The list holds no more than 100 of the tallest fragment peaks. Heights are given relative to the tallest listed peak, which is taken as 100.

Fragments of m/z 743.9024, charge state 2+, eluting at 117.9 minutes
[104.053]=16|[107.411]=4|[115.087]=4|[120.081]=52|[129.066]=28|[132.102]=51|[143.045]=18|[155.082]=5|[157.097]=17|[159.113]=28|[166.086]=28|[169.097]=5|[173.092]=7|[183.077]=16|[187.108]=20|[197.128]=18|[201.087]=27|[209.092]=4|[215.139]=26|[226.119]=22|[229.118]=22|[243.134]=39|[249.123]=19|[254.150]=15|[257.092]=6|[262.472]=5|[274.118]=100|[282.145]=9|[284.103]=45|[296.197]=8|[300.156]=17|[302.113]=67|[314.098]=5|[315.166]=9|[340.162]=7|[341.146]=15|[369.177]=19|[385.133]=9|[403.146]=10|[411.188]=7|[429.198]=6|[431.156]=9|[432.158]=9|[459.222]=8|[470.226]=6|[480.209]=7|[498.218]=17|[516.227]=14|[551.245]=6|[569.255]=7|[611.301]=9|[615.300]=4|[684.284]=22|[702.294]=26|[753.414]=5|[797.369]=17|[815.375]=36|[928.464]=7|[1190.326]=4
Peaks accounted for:
y1 +L 132.10
b2 +EA 201.09
b3 +V 300.16
b4 +E 429.20
b5 +S 516.23
b7 +AD 702.29
b8 +L 815.38
b9 +I 928.46
b2-H2O 183.08
b3-H2O 282.15
b4-H2O 411.19
b5-H2O 498.22
b6-H2O 569.26
b7-H2O 684.28
b8-H2O 797.37
a2 173.09
SVGA internal 315.17
ESAD internal 403.15
Best candidate: EAVESADLILSVGAL (confidence 0.99)
Chemical formula: C65H111N15O24 | Monoisotopic mass: 1485.7926 Da | Mass error: -1.6 ppm | Share of listed intensity explained: 29% | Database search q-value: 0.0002 | Source protein: Pyruvate decarboxylase isozyme 1 (PDC1, P06169) | Observed mass: 1485.790 Da | Specificity: one end was not made by the enzyme

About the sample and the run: The sample comes from Saccharomyces cerevisiae. Recorded for this sample: medium: YPD. Digestion: trypsin. Instrument | Q Exactive HF.